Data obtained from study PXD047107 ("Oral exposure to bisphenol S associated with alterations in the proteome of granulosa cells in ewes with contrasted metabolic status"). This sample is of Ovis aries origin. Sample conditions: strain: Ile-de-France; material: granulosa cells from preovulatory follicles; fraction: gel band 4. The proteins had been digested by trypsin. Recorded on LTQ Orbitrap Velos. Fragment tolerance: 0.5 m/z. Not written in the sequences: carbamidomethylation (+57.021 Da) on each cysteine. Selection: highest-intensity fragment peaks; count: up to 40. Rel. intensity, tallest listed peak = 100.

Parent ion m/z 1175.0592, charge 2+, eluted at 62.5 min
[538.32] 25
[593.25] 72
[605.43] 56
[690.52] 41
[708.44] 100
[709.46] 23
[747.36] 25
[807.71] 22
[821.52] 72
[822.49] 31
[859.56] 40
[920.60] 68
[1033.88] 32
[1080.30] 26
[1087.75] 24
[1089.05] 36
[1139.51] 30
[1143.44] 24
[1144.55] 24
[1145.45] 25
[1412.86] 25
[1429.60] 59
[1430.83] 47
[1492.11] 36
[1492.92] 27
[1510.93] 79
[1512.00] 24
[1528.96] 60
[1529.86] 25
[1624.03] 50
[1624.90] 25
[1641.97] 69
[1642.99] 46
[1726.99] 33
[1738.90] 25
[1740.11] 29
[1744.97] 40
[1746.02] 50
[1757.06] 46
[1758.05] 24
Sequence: unidentified
Measured neutral mass: 2348.104 Da